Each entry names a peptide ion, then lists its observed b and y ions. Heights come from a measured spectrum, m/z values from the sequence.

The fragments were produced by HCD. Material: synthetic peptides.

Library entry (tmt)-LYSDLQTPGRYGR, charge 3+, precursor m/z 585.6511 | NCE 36
175.119|0.280 y1+
232.140|0.060 y2+
343.254|0.140 b1+
353.193|0.150 y6++
395.204|0.080 y3+
403.717|0.060 y7++
467.746|0.030 y8++
506.318|0.090 b2+
524.288|0.820 y9++
581.802|0.020 y10++
593.350|0.060 b3+
625.318|0.070 y11++
680.875|0.030 b10++
705.379|0.140 y6+
706.849|0.170 y12++
708.377|1.000 b4+
762.406|0.030 b11++
790.917|0.100 b12++
806.427|0.060 y7+
821.461|0.280 b5+
949.519|0.140 b6+
1050.567|0.030 b7+

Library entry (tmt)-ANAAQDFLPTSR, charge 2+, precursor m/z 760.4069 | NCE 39
175.119|0.410 y1+
262.151|0.090 y2+
301.207|0.370 b1+
363.199|0.030 y3+
415.250|0.370 b2+
460.251|0.470 y4+
486.287|0.370 b3+
557.324|0.350 b4+
573.336|0.100 y5+
685.383|0.140 b5+
720.404|0.910 y6+
800.410|1.000 b6+
835.431|0.100 y7+
947.478|0.380 b7+
963.489|0.080 y8+
1034.526|0.130 y9+
1060.562|0.220 b8+
1105.564|0.090 y10+
1219.607|0.180 y11+
1258.663|0.010 b10+

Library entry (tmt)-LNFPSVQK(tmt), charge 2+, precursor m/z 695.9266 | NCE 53
343.254|1.000 b1+
376.276|0.320 y1+
457.297|0.860 b2+
504.334|0.160 y2+
603.403|0.040 y3+
604.366|0.140 b3+
690.435|0.050 y4+
701.418|0.010 b4+
787.488|0.040 y5+
788.450|0.040 b5+

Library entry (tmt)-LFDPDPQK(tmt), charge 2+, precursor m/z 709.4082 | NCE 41
343.254|0.420 b1+
376.276|0.400 y1+
490.323|0.160 b2+
504.334|0.120 y2+
601.387|1.000 y3+
605.350|0.670 b3+
702.402|0.010 b4+
716.414|0.030 y4+
813.467|0.110 y5+
817.429|0.170 b5+

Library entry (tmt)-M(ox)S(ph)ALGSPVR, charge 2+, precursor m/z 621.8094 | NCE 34
175.119|1.000 y1+
371.240|0.370 y3+
377.206|0.130 b1+
458.272|0.240 y4+
515.294|0.440 y5+
544.204|0.050 b2+
628.378|0.240 y6+
699.415|0.630 y7+
728.325|0.070 b4+
785.347|0.030 b5+
866.413|0.070 y8+

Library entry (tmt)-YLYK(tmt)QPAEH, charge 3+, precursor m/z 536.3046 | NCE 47
156.077|1.000 y1+
285.119|0.050 y2+
356.156|0.030 y3+
393.234|0.350 b1+
453.209|0.040 y4+
506.318|0.410 b2+
513.823|0.500 b4++
577.852|0.270 b5++
626.379|0.020 b6++
661.897|0.020 b7++
669.381|0.130 b3+

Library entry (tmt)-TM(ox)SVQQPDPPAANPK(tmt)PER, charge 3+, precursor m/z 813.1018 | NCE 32
175.119|0.020 y1+
331.218|0.010 b1+
401.214|0.010 y3+
428.266|0.010 y5++
556.325|0.010 y8++
565.285|0.020 b3+
604.851|0.060 y9++
653.377|1.000 y10++
664.354|0.040 b4+
759.417|0.020 y12++
855.525|0.020 y5+
920.471|0.050 b6+
969.568|0.010 y6+
1040.605|0.010 y7+
1111.642|0.010 y8+
1132.551|0.180 b8+
1208.695|0.030 y9+
1305.748|0.050 y10+
1517.827|0.010 y12+

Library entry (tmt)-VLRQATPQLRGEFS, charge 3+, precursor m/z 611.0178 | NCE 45
106.050|0.160 y1+
253.118|0.290 y2+
298.145|0.090 y5++
299.716|0.570 b3++
329.239|1.000 b1+
363.745|0.140 b4++
399.263|0.110 b5++
442.323|0.720 b2+
449.787|0.430 b6++
467.243|0.040 y8++
498.314|0.140 b7++
562.343|0.660 b8++
595.283|0.110 y5+
598.424|0.380 b3+
618.885|0.190 b9++
708.367|0.160 y6+
836.426|0.100 y7+
898.567|0.050 b6+
933.479|0.510 y8+
1034.526|0.070 y9+
1105.564|0.100 y10+
1233.622|0.060 y11+

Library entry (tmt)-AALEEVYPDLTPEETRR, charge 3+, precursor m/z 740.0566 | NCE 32
175.119|0.230 y1+
216.638|0.140 y3++
281.159|0.110 y4++
301.207|0.100 b1+
331.220|0.020 y2+
372.244|0.090 b2+
394.206|0.390 y6++
432.268|0.050 y3+
444.730|0.120 y7++
485.328|0.170 b3+
501.272|0.910 y8++
558.786|0.020 y9++
561.310|0.040 y4+
607.312|0.460 y10++
614.371|0.290 b4+
688.844|0.150 y11++
690.353|0.030 y5+
738.378|0.110 y12++
743.414|1.000 b5+
787.406|0.310 y6+
802.899|0.070 y13++
842.482|0.870 b6+
867.421|0.040 y14++
888.453|0.090 y7+
923.963|0.040 y15++
959.481|0.080 y16++
1001.537|0.080 y8+
1005.545|0.440 b7+
1022.525|0.090 b16++
1116.564|0.030 y9+
1213.617|0.180 y10+
1217.625|0.220 b9+
1330.709|0.020 b10+
1376.680|0.020 y11+
1431.757|0.020 b11+

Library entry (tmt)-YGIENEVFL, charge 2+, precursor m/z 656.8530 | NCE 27
132.102|0.030 y1+
279.170|1.000 y2+
378.239|0.020 y3+
393.234|0.020 b1+
450.255|0.020 b2+
563.339|0.170 b3+
692.382|0.240 b4+
806.425|0.200 b5+
935.467|0.920 b6+
1034.536|0.970 b7+
1181.604|0.030 b8+

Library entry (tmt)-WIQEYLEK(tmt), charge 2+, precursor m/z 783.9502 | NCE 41
376.276|0.480 y1+
416.250|1.000 b1+
505.318|0.300 y2+
529.334|0.390 b2+
618.402|0.230 y3+
657.392|0.310 b3+
781.466|0.220 y4+
786.435|0.410 b4+
910.508|0.110 y5+
949.498|0.180 b5+
1038.567|0.100 y6+
1062.582|0.060 b6+
1151.651|0.080 y7+
1191.625|0.040 b7+